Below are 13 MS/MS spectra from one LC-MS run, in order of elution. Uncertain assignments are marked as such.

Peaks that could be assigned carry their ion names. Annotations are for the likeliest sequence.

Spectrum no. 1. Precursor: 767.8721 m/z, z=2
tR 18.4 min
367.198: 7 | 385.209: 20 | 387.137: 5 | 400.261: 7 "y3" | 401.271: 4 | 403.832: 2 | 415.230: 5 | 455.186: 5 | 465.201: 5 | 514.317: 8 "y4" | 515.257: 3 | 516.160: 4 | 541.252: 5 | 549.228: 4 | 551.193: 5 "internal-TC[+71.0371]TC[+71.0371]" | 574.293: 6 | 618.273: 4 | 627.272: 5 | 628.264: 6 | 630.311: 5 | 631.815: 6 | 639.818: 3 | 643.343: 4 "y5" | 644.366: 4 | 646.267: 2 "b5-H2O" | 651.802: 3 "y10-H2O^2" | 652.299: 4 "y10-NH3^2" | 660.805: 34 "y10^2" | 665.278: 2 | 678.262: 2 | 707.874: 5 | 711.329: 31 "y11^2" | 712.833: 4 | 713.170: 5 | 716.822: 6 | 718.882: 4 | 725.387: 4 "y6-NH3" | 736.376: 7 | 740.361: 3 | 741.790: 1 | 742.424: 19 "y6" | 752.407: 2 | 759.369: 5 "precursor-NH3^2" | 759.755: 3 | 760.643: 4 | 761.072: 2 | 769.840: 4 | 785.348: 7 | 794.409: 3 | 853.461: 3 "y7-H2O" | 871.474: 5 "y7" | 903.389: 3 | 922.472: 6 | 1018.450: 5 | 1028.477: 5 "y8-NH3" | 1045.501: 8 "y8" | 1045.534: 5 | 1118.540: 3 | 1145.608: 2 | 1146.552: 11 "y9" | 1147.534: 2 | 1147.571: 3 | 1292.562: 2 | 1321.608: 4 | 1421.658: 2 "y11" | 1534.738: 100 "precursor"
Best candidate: ITC[+71.0371]TC[+71.0371]EVENRPK [99%]
Backbone bonds with an ion: 9 of 11
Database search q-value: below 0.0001
Taxon: Homo sapiens

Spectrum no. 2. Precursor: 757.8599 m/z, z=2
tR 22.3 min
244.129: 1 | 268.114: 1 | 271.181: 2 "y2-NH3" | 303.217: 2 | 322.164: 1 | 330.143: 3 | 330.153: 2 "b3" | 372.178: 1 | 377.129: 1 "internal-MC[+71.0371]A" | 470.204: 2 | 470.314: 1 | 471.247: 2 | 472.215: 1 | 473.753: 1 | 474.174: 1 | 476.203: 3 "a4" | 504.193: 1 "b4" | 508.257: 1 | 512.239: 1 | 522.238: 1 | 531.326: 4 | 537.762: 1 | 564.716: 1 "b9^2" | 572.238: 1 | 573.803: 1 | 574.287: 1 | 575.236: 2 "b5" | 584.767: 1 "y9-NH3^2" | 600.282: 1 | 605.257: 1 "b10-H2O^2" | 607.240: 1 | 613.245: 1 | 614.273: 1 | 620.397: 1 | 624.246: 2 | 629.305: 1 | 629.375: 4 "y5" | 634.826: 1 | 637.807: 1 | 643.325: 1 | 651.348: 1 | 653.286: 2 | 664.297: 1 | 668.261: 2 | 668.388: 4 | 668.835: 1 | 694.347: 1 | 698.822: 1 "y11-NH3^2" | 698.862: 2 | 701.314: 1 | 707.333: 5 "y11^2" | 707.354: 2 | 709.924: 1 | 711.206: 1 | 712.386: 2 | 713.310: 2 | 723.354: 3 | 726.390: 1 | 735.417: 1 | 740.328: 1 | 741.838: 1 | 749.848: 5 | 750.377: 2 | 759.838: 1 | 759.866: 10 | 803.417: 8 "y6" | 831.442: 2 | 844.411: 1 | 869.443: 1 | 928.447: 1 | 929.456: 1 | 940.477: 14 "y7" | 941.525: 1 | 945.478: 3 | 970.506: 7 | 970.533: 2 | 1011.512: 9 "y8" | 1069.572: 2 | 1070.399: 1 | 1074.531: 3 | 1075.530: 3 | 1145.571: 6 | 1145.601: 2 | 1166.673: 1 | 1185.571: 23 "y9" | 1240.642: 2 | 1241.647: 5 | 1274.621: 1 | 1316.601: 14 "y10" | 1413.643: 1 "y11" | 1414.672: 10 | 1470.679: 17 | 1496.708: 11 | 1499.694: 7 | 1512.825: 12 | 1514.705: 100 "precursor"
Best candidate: TPMC[+71.0371]AHC[+71.0371]NQVIR [99%]
Backbone bonds with an ion: 8 of 11
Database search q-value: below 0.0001
Taxon: Homo sapiens

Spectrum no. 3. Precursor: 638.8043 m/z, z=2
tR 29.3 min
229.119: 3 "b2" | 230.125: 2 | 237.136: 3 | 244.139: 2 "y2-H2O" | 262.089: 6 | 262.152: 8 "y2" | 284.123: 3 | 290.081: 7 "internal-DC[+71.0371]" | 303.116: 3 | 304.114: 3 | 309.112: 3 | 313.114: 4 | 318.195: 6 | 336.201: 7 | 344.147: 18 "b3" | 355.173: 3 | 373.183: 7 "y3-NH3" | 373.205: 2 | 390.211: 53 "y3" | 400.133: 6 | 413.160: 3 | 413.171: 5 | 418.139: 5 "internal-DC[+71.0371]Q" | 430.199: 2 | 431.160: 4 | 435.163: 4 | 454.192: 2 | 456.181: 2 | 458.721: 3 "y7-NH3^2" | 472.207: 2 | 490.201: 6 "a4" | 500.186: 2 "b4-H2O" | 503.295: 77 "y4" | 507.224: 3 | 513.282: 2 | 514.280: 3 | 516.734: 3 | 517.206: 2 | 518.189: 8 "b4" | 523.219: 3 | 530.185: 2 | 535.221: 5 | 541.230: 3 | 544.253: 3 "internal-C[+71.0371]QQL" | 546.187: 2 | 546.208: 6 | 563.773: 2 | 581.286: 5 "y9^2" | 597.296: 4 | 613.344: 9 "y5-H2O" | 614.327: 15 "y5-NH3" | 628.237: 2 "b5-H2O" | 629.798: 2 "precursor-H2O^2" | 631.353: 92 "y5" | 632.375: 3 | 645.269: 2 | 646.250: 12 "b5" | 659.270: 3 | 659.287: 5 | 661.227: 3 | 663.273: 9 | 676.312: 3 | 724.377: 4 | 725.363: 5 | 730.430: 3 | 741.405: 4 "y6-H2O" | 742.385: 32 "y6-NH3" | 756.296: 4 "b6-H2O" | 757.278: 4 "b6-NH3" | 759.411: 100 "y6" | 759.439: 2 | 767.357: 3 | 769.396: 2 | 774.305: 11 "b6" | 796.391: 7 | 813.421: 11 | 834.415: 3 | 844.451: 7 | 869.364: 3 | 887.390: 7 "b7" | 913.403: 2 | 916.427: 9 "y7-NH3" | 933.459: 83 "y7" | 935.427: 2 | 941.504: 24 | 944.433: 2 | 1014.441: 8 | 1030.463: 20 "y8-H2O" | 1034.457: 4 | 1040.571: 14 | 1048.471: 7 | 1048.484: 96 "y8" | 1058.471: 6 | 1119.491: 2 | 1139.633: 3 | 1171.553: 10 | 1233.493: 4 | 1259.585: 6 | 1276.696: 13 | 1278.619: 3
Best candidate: DLDC[+71.0371]QQLQSR [99%]
Backbone bonds with an ion: 8 of 9
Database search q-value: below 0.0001
Taxon: Homo sapiens

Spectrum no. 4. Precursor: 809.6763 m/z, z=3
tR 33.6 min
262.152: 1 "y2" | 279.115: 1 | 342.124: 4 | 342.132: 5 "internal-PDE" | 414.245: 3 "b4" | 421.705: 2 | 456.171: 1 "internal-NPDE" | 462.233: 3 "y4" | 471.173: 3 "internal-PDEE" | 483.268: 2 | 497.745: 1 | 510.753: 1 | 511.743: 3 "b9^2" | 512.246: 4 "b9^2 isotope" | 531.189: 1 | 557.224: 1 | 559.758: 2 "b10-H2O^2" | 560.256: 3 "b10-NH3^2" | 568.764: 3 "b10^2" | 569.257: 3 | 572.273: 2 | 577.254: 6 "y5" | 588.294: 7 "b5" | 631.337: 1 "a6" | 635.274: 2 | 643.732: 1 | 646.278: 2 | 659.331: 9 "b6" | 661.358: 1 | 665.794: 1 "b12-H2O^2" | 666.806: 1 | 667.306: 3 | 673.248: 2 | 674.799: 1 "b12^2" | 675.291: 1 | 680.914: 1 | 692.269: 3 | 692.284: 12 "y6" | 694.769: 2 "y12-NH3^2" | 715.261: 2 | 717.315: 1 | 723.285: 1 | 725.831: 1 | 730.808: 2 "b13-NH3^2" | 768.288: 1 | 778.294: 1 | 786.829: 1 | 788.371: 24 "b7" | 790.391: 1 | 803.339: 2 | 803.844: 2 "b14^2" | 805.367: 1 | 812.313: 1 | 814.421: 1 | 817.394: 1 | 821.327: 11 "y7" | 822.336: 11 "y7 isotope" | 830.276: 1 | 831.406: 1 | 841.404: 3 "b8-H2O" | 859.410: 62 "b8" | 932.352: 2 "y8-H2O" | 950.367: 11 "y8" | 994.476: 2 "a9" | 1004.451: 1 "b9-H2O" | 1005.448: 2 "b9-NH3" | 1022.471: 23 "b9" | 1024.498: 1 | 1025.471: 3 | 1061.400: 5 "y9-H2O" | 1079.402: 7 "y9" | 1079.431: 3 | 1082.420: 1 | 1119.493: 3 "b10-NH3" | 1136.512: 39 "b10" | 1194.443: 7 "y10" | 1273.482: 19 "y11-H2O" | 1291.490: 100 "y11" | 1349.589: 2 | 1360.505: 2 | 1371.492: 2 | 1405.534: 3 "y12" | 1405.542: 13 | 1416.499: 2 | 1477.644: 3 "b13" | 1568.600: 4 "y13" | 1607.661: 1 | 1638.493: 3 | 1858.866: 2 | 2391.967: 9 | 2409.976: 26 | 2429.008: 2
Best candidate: RASVC[+71.0371]AEAYNPDEEEDDAESR [99%]
Backbone bonds with an ion: 15 of 20
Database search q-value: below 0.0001
Taxon: Homo sapiens

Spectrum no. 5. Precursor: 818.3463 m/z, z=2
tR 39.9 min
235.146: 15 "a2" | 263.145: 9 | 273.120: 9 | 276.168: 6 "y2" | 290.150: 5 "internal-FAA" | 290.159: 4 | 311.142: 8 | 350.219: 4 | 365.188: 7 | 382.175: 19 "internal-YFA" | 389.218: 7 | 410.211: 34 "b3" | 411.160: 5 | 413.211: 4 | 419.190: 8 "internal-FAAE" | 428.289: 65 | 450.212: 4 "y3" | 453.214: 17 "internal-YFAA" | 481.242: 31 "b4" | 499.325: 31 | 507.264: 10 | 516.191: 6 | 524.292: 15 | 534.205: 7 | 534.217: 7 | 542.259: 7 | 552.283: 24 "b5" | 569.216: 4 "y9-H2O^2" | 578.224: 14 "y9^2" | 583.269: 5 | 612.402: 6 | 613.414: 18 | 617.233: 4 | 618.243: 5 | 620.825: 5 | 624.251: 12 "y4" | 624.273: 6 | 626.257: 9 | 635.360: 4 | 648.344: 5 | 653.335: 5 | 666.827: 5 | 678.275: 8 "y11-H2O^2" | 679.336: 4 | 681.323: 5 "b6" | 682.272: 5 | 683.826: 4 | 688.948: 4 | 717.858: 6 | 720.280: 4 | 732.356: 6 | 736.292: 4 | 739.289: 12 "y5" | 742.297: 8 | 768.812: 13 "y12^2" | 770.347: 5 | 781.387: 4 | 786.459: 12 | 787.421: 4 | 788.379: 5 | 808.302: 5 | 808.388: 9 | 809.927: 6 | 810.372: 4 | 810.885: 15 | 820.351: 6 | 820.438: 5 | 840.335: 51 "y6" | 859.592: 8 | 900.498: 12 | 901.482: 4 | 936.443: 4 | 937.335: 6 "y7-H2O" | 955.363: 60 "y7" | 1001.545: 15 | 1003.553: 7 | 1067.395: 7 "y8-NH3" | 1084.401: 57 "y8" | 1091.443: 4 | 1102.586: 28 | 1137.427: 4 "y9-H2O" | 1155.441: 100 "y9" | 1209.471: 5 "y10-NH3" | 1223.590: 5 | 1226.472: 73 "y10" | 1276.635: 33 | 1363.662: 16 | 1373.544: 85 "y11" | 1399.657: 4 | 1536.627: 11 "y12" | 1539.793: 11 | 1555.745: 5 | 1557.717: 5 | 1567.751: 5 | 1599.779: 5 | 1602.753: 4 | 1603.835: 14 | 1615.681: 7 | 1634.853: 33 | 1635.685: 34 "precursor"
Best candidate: VYFAAEDTDC[+71.0371]C[+71.0371]TR [99%]
Backbone bonds with an ion: 11 of 12
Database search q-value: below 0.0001
Taxon: Homo sapiens

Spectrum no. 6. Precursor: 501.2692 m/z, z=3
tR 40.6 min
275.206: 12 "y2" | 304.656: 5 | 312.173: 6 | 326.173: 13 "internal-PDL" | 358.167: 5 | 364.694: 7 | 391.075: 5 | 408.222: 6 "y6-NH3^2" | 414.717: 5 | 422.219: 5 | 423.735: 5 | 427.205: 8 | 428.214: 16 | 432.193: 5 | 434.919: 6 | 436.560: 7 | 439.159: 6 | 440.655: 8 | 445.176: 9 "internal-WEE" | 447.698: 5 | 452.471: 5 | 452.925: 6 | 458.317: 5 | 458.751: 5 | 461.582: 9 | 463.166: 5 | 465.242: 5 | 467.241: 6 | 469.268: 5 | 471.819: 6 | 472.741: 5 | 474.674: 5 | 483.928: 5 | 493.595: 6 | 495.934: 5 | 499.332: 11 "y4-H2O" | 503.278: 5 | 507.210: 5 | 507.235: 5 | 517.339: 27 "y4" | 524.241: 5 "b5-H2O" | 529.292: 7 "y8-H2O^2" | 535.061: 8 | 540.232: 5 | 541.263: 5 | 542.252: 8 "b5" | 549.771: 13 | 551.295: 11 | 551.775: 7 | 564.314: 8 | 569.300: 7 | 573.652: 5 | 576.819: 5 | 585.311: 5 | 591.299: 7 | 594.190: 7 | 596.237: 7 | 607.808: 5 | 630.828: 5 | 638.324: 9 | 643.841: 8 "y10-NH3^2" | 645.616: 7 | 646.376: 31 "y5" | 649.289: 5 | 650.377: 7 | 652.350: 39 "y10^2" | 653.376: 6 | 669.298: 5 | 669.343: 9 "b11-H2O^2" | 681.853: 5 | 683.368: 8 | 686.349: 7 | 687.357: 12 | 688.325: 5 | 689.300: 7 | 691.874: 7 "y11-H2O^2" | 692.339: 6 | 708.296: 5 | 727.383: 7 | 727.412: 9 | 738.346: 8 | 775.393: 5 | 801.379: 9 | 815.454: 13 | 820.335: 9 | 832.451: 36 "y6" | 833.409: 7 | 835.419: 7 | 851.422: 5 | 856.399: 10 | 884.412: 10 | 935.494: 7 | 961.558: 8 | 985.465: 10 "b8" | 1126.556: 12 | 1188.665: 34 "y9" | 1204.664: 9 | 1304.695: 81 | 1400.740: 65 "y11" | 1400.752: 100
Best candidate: TPDLDKWEEIKK [99%]
Backbone bonds with an ion: 8 of 11
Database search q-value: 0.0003
Taxon: Homo sapiens

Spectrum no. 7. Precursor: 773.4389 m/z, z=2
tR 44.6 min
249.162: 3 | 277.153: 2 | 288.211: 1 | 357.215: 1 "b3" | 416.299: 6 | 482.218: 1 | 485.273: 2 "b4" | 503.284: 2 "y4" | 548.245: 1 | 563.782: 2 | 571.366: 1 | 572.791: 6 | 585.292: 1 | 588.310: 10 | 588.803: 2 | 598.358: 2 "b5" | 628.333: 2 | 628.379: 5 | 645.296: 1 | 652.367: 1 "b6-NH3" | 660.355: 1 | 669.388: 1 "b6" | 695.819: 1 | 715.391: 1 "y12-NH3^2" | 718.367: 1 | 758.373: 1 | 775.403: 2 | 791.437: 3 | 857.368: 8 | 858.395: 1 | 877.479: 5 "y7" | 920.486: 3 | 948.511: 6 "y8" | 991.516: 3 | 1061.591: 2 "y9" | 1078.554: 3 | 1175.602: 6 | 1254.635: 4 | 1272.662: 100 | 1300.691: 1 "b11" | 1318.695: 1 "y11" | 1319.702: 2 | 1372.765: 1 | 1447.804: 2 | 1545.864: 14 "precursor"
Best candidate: VKEQLAFQVEQVK [90%]
Backbone bonds with an ion: 7 of 12
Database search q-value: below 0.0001
Taxon: Homo sapiens

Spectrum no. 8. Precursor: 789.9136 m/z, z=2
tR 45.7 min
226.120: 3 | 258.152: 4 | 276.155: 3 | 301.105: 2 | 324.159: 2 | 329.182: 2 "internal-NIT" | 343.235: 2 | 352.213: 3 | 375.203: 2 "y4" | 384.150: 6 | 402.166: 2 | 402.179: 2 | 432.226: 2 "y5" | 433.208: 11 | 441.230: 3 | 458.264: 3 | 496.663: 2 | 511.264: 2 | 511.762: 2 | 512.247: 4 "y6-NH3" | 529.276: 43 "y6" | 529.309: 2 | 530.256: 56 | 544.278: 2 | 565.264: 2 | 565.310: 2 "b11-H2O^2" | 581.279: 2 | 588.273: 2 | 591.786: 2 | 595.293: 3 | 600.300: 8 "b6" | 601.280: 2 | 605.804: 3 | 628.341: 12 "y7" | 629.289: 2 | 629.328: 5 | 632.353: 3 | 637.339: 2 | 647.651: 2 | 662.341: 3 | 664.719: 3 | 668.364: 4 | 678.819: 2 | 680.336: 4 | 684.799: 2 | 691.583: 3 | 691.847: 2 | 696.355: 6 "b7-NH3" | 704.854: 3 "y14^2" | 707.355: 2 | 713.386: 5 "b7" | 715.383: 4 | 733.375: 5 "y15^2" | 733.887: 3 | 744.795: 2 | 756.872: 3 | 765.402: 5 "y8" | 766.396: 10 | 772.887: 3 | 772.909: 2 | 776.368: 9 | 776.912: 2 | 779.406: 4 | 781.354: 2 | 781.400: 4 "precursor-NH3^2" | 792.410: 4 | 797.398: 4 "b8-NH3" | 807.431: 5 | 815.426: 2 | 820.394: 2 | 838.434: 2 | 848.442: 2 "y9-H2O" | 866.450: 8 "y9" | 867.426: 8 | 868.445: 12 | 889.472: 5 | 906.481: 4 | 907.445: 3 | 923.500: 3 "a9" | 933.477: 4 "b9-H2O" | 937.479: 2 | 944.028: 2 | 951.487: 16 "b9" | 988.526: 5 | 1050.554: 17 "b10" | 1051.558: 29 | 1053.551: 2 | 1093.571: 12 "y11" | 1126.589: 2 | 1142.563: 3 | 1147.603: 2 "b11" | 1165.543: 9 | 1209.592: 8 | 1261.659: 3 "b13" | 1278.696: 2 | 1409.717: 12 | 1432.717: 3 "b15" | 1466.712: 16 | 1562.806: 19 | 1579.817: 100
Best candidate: IGSLDNITHVPGGGNK [99%]
Backbone bonds with an ion: 12 of 15
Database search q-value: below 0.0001
Taxon: Homo sapiens

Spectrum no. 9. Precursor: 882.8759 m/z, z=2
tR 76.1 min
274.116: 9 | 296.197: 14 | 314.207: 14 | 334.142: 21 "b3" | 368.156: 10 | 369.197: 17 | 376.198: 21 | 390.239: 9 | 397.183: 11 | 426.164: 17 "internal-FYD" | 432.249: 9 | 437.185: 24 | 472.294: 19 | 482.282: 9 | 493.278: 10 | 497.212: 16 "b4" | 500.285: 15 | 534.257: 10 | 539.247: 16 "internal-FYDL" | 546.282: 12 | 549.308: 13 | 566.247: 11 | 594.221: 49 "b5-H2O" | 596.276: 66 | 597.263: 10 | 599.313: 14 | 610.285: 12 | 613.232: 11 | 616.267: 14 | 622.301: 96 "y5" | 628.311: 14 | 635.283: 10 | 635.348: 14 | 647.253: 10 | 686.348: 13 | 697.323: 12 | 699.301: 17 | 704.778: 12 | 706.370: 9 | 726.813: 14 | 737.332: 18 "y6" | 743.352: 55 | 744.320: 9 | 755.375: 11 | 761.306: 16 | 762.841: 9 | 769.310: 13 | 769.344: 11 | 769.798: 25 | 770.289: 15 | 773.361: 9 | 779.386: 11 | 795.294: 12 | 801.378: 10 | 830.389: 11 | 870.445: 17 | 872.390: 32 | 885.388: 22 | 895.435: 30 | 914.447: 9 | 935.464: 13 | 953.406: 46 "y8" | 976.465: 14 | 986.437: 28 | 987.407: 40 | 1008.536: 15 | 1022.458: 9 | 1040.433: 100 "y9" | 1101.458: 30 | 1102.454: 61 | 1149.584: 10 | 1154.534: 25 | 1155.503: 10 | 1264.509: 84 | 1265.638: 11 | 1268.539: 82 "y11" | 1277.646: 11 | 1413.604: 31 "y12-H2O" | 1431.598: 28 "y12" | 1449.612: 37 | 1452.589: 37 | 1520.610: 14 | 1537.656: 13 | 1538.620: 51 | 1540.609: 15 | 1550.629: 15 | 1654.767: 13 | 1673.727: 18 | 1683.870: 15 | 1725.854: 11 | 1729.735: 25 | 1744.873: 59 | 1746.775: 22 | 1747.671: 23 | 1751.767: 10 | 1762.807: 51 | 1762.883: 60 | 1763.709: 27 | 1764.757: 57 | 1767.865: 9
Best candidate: EGFYDLSSEDPFGC[+71.0371]K [90%]
Backbone bonds with an ion: 6 of 14
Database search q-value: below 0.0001
Taxon: Homo sapiens

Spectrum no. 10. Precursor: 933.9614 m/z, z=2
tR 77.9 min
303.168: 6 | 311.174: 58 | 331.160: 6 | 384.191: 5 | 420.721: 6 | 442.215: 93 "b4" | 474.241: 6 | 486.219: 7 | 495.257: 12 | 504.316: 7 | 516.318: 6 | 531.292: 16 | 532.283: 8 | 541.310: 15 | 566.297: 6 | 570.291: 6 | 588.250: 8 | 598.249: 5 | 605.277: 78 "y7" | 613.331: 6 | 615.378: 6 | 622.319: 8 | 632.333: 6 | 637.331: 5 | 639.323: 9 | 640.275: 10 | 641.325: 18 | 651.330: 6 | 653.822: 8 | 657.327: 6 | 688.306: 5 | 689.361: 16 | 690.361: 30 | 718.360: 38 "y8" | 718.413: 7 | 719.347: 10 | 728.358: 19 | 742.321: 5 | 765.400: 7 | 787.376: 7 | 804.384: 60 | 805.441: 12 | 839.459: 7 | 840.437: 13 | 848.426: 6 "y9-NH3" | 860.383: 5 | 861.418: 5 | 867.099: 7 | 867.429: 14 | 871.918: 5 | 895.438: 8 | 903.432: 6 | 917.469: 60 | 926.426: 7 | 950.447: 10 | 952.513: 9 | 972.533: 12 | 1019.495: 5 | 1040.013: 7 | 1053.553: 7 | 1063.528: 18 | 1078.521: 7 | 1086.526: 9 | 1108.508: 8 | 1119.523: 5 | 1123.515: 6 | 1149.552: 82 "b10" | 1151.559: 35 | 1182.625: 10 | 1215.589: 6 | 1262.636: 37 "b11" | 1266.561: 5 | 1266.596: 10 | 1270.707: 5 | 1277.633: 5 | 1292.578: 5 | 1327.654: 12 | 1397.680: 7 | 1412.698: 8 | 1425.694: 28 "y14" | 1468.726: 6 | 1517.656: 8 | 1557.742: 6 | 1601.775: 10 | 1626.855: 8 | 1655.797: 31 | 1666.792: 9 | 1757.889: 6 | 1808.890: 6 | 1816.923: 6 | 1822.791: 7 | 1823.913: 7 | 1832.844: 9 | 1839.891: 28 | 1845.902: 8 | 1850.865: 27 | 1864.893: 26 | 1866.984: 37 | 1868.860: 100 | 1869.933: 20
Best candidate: [-17.0265]-QKMAPTSQFFLASGTAQA [60%]

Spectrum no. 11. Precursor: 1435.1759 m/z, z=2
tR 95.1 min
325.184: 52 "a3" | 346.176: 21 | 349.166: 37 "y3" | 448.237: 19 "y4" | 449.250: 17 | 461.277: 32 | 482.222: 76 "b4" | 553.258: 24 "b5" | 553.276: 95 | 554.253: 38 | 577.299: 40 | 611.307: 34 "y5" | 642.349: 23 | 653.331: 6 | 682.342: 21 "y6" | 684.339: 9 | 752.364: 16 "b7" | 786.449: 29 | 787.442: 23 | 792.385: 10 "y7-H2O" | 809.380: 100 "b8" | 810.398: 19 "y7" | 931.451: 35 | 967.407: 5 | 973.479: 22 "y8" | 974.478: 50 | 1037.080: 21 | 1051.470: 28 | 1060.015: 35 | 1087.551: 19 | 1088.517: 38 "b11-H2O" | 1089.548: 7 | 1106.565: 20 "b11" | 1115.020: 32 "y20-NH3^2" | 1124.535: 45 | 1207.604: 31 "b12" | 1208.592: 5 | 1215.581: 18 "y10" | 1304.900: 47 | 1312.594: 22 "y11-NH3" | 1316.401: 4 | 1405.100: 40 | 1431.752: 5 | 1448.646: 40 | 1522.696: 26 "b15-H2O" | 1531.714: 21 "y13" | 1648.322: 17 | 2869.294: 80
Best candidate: [-17.0265]-QLQEAAQGPTVTMTTNELYQAYVDSK [99%]
Backbone bonds with an ion: 14 of 25
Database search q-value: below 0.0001
Taxon: Homo sapiens

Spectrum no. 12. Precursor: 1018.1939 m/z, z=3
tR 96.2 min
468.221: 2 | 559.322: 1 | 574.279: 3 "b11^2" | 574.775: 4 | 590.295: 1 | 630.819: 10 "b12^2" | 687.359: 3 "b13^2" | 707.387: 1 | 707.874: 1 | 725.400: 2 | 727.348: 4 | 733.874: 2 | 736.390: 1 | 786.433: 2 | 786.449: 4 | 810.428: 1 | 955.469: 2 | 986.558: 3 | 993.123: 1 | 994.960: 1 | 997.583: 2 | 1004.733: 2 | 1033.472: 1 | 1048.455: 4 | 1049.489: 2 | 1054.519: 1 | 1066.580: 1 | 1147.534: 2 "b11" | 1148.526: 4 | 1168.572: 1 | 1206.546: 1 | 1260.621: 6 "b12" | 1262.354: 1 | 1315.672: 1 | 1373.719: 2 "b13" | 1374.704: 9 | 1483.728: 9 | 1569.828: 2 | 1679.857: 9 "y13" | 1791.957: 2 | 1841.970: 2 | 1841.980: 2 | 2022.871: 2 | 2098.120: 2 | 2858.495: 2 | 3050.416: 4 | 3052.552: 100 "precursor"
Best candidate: NHSEPQAGVNLLLSSLIPEWQSC[+71.0371]FRR [60%]

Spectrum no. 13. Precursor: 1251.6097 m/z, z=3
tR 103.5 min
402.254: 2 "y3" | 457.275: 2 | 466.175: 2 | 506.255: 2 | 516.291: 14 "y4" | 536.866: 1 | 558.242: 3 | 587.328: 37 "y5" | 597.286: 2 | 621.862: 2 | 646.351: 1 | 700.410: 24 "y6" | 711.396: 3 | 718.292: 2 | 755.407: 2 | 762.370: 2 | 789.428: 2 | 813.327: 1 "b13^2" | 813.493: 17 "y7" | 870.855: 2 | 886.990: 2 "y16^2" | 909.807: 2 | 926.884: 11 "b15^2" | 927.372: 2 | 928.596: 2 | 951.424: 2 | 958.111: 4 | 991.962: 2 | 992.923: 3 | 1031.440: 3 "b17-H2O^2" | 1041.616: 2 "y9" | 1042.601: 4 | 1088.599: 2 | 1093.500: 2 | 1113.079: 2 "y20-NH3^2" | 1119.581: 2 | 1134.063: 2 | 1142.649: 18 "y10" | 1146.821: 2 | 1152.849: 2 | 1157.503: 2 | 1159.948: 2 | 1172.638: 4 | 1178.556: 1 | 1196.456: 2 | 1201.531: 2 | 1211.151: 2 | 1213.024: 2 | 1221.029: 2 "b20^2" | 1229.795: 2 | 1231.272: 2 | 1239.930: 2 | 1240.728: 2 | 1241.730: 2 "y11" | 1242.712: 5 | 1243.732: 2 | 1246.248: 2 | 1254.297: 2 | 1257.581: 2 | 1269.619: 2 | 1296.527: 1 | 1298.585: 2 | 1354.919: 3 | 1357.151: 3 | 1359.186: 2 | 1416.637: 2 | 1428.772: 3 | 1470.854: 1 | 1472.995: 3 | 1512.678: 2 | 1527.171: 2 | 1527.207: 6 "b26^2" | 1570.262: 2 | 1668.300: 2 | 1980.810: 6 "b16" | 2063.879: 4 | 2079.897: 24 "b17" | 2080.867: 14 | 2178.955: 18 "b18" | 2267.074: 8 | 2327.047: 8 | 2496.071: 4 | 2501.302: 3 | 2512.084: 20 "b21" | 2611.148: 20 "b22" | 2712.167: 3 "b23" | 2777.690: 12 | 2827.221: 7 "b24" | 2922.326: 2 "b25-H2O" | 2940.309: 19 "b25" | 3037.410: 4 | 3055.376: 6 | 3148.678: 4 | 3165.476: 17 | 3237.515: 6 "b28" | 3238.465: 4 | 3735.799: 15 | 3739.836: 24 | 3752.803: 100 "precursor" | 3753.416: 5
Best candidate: EIYC[+71.0371]HMTC[+71.0371]ATDTNNIQVVFDAVTDIIIANNLR [90%]
Backbone bonds with an ion: 15 of 31
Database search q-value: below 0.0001
Taxon: Homo sapiens

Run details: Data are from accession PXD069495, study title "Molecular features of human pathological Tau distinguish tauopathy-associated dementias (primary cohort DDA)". Material from Homo sapiens was analysed. Experimental condition: material: cerebral cortex; clinical group: Alzheimer disease; extract: sarkosyl-insoluble fraction. The proteins were cleaved with trypsin. Source instrument: timsTOF Pro.